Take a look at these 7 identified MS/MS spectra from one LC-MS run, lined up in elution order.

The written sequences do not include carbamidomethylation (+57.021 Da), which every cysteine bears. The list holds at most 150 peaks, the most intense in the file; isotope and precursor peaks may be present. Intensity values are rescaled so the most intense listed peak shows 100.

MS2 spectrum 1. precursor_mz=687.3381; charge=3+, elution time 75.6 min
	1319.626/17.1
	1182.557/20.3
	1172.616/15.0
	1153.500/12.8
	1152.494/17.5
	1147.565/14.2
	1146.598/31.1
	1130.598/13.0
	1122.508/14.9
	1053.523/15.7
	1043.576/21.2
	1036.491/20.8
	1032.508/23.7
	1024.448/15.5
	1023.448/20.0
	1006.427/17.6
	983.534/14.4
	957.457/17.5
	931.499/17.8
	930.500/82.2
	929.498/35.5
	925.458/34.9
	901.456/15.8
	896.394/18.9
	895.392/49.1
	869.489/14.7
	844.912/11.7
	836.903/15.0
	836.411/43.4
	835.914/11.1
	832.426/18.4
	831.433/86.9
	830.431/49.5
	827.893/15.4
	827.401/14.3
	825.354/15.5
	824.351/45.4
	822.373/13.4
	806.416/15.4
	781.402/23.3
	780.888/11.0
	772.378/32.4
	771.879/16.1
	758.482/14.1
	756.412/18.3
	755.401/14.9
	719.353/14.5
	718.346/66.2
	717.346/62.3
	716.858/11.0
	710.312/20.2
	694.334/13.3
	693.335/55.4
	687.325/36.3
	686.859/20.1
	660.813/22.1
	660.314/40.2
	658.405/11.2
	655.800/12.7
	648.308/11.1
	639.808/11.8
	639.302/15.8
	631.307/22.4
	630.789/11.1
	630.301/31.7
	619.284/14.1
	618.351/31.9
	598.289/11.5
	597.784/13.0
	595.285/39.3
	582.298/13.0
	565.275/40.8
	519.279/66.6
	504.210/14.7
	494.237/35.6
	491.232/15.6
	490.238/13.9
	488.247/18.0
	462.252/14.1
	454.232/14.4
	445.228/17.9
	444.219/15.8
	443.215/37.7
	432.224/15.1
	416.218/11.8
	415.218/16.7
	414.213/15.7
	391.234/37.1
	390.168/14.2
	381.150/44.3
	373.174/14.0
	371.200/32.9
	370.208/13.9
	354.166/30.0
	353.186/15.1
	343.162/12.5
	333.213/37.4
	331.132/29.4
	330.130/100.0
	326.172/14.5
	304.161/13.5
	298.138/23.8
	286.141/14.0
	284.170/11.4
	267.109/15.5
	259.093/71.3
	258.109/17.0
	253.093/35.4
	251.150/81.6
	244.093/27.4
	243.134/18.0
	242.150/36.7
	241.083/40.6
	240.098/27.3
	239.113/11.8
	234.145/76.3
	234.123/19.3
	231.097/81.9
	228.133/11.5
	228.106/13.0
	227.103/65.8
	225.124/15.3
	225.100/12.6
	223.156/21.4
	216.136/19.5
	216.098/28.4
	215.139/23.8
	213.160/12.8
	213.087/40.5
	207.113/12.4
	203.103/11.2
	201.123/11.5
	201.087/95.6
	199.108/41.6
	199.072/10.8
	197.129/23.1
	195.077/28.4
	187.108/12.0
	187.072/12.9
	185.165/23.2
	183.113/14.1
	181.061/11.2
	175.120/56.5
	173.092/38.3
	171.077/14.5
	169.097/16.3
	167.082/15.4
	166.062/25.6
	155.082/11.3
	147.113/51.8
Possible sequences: {"EELQQLHEQGSYVGEVSK": "99%"}
Monoisotopic mass: 2058.9858 Da
Explained intensity: 25%
Source protein: 26S proteasome regulatory subunit 8 (rpt-6, Q9XTT9)
Residues: 71-88
Stretches of unproven order: G10-S11
Identified fragments: 147.113 y1; 234.145 y2; 333.213 y3; 462.252 y4; 519.279 y5; 618.351 y6; 781.402 y7; 925.458 y9; 1053.523 y10; 1182.557 y11; 1319.626 y12; 660.314 y12^2+; 716.858 y13^2+; 780.888 y14^2+; 844.912 y15^2+; 901.456 y16^2+; 259.093 b2; 957.457 b17^2+; 216.136 y2-H2O; 445.228 y4-NH3; 454.232 y9-H2O^2+; 1036.491 y10-NH3; 771.879 y14-H2O^2+; 772.378 y14-NH3^2+; 835.914 y15-H2O^2+; 836.411 y15-NH3^2+; 241.083 b2-H2O; 354.166 b3-H2O; 231.097 a2; 286.141 VGE internal; 370.208 LQQ internal; 373.174 GEVS internal; 660.813 y12^2+ 13C
Probably mixed in: AEEIVISGNFHR (2+, m/z 686.36): 175.120 y1; 201.087 b2; 330.130 b3; 443.215 b4; 717.346 y6; 830.431 y7; 929.498 y8

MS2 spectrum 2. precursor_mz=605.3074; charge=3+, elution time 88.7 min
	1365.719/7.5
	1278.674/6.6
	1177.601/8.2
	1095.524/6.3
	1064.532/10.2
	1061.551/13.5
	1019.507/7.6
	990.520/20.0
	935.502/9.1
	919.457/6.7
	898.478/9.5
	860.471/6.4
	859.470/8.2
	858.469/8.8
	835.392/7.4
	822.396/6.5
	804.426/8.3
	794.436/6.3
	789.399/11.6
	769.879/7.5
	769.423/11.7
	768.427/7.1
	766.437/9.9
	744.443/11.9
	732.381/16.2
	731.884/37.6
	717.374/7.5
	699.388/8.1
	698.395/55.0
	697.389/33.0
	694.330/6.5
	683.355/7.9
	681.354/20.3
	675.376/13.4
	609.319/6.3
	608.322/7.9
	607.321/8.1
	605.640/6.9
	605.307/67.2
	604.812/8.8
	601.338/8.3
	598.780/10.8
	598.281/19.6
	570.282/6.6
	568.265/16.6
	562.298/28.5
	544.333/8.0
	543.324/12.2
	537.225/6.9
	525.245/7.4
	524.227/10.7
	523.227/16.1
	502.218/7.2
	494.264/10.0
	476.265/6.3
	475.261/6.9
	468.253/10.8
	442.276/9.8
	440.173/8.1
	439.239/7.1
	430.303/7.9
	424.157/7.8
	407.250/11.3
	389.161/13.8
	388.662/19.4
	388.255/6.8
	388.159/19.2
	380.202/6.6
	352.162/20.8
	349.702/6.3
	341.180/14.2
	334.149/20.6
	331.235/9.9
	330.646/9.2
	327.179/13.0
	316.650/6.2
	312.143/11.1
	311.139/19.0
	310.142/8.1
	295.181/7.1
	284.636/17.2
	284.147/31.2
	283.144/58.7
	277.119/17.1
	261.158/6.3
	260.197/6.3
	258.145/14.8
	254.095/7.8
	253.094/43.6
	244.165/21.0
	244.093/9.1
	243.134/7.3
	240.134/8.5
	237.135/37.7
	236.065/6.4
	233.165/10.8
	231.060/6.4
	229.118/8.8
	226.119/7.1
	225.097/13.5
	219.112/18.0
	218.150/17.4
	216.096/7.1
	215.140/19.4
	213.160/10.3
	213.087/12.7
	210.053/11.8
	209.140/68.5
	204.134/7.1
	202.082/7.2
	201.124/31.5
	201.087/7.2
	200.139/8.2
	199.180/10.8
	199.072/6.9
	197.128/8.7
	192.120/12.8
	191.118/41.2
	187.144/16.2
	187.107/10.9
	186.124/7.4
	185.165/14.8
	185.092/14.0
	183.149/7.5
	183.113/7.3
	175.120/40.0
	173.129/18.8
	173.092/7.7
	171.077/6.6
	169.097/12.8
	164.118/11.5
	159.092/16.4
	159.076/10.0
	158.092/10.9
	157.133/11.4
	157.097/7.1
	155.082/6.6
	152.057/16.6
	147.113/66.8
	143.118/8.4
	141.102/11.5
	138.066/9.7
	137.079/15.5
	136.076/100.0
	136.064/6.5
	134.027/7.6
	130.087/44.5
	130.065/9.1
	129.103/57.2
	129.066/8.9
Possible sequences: {"HVDPSTLEIRFENEK": "99%"}
Monoisotopic mass: 1812.9006 Da
Explained intensity: 25%
Source protein: Pre-rRNA-processing protein Ipi1 N-terminal domain-containing protein (CELE_Y48A6C.4, Q9XWK5)
Residues: 225-239
Stretches of unproven order: H1-V2, R10-N13
Identified fragments: 147.113 y1; 822.396 y6; 935.502 y7; 468.253 y7^2+; 1064.532 y8; 1177.601 y9; 1278.674 y10; 1365.719 y11; 683.355 y11^2+; 731.884 y12^2+; 789.399 y13^2+; 237.135 b2; 352.162 b3; 769.879 b13^2+; 129.103 y1-H2O; 130.087 y1-NH3; 258.145 y2-H2O; 502.218 y4-NH3; 334.149 b3-H2O; 310.142 b6-H2O^2+; 209.140 a2; 605.307 precursor^3+; 605.640 precursor^3+ 13C; 732.381 y12^2+ 13C

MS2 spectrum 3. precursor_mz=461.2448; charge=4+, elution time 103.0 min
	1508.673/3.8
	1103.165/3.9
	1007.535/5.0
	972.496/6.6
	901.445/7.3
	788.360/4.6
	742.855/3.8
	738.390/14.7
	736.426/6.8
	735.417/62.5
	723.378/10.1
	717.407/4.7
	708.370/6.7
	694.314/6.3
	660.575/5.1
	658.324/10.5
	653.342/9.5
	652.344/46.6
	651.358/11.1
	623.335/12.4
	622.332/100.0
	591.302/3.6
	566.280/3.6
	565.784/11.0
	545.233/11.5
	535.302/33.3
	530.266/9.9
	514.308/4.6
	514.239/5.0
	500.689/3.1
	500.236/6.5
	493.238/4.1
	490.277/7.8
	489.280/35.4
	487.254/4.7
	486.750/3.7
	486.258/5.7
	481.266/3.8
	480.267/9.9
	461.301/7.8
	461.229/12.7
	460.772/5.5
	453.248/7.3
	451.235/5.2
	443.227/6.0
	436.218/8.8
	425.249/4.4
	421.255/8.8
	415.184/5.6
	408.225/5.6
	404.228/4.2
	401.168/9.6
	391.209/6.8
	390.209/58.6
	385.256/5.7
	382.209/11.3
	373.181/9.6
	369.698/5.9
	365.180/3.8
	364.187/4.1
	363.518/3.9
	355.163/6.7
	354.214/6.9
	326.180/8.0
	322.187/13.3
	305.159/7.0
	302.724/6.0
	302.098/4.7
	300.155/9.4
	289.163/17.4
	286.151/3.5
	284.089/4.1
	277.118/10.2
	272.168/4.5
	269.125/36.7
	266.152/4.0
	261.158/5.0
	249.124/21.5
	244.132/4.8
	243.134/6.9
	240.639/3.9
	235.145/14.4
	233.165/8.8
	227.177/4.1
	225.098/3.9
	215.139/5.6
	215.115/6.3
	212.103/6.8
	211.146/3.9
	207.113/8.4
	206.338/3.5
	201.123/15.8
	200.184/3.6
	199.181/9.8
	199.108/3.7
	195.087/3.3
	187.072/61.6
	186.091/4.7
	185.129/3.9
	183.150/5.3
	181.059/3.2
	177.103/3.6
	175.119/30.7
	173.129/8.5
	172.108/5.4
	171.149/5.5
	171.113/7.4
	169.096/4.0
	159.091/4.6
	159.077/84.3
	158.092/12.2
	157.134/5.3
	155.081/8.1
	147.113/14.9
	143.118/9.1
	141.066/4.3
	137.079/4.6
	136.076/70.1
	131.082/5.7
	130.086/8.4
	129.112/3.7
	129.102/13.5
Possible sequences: {"IEGDVVVASAYSHELPR": "90%"}
Monoisotopic mass: 1840.9319 Da
Explained intensity: 17%
Source protein: Large ribosomal subunit protein uL18 (rpl-5, P49405)
Residues: 69-85
Stretches of unproven order: I1-E2, H13-E14
Identified fragments: 175.119 y1; 272.168 y2; 385.256 y3; 651.358 y5; 326.180 y5^2+; 738.390 y6; 369.698 y6^2+; 901.445 y7; 451.235 y7^2+; 972.496 y8; 486.750 y8^2+; 530.266 y9^2+; 565.784 y10^2+; 243.134 b2; 300.155 b3; 415.184 b4; 158.092 y1-NH3; 215.139 a2; 136.076 imm Y; 137.079 imm Y 13C; 566.280 y10^2+ 13C

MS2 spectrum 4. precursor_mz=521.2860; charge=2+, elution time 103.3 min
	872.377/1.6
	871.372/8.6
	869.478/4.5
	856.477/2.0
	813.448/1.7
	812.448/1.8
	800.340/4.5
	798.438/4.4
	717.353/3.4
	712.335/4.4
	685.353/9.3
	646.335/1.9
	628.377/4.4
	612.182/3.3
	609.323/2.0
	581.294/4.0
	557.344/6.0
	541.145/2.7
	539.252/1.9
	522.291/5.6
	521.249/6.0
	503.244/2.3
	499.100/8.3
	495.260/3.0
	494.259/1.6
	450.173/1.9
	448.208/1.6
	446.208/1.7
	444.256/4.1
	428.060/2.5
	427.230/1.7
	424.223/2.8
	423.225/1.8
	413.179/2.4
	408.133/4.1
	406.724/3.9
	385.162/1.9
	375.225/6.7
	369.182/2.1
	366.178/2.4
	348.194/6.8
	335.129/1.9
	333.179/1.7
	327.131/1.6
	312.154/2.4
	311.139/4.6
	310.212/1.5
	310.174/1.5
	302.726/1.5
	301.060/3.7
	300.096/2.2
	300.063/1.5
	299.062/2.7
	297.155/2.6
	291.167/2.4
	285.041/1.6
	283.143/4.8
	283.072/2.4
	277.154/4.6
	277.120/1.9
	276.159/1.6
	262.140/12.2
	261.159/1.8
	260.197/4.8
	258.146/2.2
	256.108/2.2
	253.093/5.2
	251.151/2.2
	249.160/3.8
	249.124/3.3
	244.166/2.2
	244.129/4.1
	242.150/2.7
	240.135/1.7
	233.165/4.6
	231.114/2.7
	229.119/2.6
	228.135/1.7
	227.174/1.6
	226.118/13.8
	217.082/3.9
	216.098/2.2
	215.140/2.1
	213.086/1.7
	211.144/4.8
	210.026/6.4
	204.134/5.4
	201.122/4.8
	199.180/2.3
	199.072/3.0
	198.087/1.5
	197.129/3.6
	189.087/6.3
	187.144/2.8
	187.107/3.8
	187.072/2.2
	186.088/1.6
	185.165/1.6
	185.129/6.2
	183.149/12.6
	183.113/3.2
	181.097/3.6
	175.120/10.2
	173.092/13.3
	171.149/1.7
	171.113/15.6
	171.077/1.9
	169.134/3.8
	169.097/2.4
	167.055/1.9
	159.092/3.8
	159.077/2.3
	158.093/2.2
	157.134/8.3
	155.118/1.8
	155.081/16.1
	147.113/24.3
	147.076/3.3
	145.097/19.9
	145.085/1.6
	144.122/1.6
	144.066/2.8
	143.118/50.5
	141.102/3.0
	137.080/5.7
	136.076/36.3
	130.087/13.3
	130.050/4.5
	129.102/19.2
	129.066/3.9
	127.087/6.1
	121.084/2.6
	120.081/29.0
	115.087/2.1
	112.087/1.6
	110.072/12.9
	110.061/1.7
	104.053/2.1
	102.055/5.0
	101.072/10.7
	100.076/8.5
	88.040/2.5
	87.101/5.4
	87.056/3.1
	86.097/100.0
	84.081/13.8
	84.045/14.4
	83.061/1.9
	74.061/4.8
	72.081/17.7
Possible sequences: {"ATALYFIDK": "95%"}
Monoisotopic mass: 1040.5542 Da
Explained intensity: 43%
Source protein: DNA topoisomerase 1 (top-1, O17966)
Residues: 518-526
Stretches of unproven order: A1-T2, Y5-F6
Identified fragments: 147.113 y1; 262.140 y2; 375.225 y3; 685.353 y5; 798.438 y6; 869.478 y7; 173.092 b2; 244.129 b3; 129.102 y1-H2O; 130.087 y1-NH3; 155.081 b2-H2O; 226.118 b3-H2O; 145.097 a2; 348.194 ALY internal; 424.223 LYF internal; 495.260 ALYF internal; 539.252 YFID internal; 74.061 imm T; 84.081 imm K-NH3; 86.097 imm L/I; 88.040 imm D; 120.081 imm F; 136.076 imm Y; 87.101 imm L/I 13C; 121.084 imm F 13C; 137.080 imm Y 13C

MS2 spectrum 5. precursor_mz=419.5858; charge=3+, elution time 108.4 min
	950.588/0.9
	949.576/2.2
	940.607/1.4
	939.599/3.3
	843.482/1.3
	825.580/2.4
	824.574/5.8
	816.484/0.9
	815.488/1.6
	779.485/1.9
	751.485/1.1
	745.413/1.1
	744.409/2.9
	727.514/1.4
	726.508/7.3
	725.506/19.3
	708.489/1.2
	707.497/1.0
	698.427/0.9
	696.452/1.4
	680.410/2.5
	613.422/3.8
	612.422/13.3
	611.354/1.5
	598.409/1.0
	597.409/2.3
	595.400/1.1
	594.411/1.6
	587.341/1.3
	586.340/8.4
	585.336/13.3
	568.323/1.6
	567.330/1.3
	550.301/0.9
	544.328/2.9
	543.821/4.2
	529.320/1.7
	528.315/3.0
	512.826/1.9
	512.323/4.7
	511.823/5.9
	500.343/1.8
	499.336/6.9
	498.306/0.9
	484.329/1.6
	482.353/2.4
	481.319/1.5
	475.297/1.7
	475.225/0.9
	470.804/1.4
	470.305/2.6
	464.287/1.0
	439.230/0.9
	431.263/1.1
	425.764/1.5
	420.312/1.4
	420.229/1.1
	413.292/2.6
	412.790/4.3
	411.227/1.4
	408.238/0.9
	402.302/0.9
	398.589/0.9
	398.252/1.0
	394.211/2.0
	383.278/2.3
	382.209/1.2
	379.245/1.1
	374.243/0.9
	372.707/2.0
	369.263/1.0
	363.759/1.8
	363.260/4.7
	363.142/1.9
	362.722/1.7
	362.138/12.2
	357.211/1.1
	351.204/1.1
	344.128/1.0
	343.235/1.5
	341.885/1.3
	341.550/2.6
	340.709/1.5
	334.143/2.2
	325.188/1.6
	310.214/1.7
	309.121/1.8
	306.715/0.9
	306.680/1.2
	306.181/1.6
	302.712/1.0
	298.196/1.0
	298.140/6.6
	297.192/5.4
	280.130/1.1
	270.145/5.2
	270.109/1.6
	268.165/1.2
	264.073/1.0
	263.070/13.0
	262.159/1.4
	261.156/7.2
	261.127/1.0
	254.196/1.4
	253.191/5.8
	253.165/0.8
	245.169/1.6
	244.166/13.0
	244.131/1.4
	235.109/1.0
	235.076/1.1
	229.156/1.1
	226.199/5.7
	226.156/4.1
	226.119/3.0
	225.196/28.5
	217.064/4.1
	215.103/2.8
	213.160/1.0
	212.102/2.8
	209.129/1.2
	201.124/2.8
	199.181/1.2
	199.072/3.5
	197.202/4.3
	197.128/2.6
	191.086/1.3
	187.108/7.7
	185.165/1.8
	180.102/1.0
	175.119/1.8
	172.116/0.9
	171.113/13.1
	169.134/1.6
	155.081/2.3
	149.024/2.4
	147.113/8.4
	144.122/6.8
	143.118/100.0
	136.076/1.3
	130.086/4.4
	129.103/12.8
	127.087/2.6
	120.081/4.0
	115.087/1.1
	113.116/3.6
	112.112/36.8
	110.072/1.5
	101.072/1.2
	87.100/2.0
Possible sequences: {"GIM[Oxidation]DVLIRVPK": "99%"}
Monoisotopic mass: 1255.7322 Da
Explained intensity: 55%
Stretches of unproven order: G1-I2
Identified fragments: 147.113 y1; 244.166 y2; 343.235 y3; 499.336 y4; 612.422 y5; 306.715 y5^2+; 725.506 y6; 363.260 y6^2+; 824.574 y7; 412.790 y7^2+; 939.599 y8; 470.305 y8^2+; 543.821 y9^2+; 171.113 b2; 129.103 y1-H2O; 130.086 y1-NH3; 226.156 y2-H2O; 595.400 y5-NH3; 511.823 y9-CH4SO^2+; 143.118 a2; 398.252 precursor-CH4SO^3+; 169.134 VP-CO internal; 185.165 VL-CO internal; 187.108 DV-CO internal; 197.128 VP internal; 213.160 VL internal; 215.103 DV internal; 235.076 M[Oxidation]D-CO internal; 261.127 IM[Oxidation] internal; 263.070 M[Oxidation]D internal; 362.138 M[Oxidation]DV internal; 369.263 IRV internal; 383.278 LIR internal; 475.225 IM[Oxidation]DV internal; 144.122 a2 13C; 172.116 b2 13C; 245.169 y2 13C; 264.073 M[Oxidation]D internal 13C; 363.142 M[Oxidation]DV internal 13C; 363.759 y6^2+ 13C; 398.589 precursor-CH4SO^3+ 13C; 413.292 y7^2+ 13C; 470.804 y8^2+ 13C; 500.343 y4 13C; 512.323 y9-CH4SO^2+ 13C; 512.826 y9-CH4SO^2+ 13C2; 544.328 y9^2+ 13C; 613.422 y5 13C; 726.508 y6 13C; 727.514 y6 13C2; 825.580 y7 13C; 940.607 y8 13C

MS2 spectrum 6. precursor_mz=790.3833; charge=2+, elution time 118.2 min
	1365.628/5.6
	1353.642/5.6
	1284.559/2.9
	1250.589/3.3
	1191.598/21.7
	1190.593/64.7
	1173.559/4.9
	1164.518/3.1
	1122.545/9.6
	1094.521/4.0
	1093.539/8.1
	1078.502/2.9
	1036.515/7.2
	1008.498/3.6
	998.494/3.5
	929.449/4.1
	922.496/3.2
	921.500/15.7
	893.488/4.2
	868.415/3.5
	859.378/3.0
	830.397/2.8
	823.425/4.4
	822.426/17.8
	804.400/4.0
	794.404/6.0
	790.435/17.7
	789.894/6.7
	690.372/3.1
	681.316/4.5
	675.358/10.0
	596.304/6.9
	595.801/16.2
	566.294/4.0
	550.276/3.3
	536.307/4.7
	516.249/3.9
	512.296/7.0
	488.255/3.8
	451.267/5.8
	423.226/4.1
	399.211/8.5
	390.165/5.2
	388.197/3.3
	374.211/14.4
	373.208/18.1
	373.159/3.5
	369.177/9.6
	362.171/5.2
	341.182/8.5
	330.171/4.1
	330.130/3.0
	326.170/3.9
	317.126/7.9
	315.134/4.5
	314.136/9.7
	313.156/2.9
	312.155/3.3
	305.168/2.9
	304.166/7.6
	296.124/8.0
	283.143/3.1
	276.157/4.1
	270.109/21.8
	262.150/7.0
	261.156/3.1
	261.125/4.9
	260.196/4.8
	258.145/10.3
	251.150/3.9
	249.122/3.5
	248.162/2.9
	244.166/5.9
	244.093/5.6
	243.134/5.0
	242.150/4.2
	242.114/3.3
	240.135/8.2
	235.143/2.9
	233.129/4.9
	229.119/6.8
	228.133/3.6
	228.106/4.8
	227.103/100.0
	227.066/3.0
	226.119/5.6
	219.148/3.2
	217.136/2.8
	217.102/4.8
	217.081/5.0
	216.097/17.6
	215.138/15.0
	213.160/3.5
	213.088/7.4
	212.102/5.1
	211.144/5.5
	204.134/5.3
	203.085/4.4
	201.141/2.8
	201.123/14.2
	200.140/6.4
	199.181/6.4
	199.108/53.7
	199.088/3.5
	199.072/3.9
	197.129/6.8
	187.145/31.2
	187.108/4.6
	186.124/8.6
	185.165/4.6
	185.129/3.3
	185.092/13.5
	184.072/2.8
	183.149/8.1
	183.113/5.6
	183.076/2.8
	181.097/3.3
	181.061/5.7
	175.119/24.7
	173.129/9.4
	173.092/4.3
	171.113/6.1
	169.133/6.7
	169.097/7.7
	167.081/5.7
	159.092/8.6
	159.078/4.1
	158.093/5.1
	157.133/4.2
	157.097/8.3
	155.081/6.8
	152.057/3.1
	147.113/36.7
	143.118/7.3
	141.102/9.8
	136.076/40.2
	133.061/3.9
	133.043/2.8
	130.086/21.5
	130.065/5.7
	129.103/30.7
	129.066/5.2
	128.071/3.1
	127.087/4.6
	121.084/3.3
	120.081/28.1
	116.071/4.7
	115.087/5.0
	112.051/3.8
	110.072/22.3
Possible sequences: {"TIDQGGDVLDDYIR": "99%"}
Monoisotopic mass: 1578.7526 Da
Explained intensity: 13%
Source protein: Uncharacterized protein ZK632.2 (ZK632.2, P34648)
Residues: 446-459
Stretches of unproven order: T1-I2, D7-V8, Y12-I13
Identified fragments: 175.119 y1; 451.267 y3; 566.294 y4; 681.316 y5; 794.404 y6; 1008.498 y8; 1122.545 y10; 1250.589 y11; 1365.628 y12; 215.138 b2; 158.093 y1-NH3; 197.129 b2-H2O; 312.155 b3-H2O; 187.145 a2; 136.076 imm Y

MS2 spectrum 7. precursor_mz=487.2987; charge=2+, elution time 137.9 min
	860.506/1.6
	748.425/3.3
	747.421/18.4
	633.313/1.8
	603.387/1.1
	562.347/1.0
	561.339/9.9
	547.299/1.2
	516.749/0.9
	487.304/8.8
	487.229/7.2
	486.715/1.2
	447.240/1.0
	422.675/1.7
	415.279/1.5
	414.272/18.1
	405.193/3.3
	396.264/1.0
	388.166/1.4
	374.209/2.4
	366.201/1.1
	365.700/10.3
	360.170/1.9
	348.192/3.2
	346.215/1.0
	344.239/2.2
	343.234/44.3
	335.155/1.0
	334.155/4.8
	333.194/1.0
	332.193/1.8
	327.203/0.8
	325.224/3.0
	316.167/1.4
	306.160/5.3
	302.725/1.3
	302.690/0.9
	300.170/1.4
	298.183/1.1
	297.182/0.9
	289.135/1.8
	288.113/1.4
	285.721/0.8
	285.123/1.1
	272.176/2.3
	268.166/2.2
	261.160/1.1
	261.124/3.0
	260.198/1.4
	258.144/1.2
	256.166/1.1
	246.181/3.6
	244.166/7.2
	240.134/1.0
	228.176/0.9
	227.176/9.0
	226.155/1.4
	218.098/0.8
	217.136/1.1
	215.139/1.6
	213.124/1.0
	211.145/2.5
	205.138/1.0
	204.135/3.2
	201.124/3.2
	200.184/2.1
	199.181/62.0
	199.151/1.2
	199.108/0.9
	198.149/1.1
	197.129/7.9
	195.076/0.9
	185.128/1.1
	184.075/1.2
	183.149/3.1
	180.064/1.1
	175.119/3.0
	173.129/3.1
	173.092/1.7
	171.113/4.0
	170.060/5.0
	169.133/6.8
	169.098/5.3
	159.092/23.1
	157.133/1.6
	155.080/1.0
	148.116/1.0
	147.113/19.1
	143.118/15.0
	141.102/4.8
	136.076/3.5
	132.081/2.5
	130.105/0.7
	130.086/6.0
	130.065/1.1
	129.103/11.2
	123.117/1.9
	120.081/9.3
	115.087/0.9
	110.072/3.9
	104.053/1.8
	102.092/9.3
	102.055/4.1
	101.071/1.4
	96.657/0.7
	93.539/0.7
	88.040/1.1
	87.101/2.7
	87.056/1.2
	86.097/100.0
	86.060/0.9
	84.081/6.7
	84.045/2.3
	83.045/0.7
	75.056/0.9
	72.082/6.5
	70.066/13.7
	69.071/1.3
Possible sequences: {"LIWFAPVK": "99%"}
Monoisotopic mass: 972.5797 Da
Explained intensity: 73%
Source protein: Pumilio domain-containing protein 12 (puf-12, Q09622)
Residues: 482-489
Stretches of unproven order: none
Identified fragments: 147.113 y1; 246.181 y2; 343.234 y3; 414.272 y4; 561.339 y5; 747.421 y6; 374.209 y6^2+; 860.506 y7; 227.176 b2; 129.103 y1-H2O; 130.086 y1-NH3; 325.224 y3-H2O; 365.700 y6-NH3^2+; 199.181 a2; 141.102 AP-CO internal; 169.098 AP internal; 169.133 PV-CO internal; 197.129 PV internal; 268.166 APV internal; 272.176 IW-CO internal; 300.170 IW internal; 306.160 WF-CO internal; 316.167 FAP internal; 334.155 WF internal; 405.193 WFA internal; 447.240 IWF internal; 70.066 imm P; 72.082 imm V; 84.081 imm K-NH3; 86.097 imm L/I; 120.081 imm F; 159.092 imm W; 87.101 imm L/I 13C; 130.105 y1-H2O 13C; 148.116 y1 13C; 200.184 a2 13C; 335.155 WF internal 13C; 344.239 y3 13C; 366.201 y6-NH3^2+ 13C; 415.279 y4 13C; 562.347 y5 13C; 748.425 y6 13C

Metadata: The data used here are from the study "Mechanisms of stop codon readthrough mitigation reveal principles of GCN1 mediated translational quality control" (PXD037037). Species listed for the study: Caenorhabditis elegans and Homo sapiens. Worm lysates were used for GFP-Trap or UV-crosslinked biotinylated-probe mRNA pull-down. Bound proteins were digested on-bead with the iST kit (trypsin) and measured label-free on a Q Exactive HF. For digestion, trypsin was used. How were the spectra acquired? On Q Exactive HF, using HCD.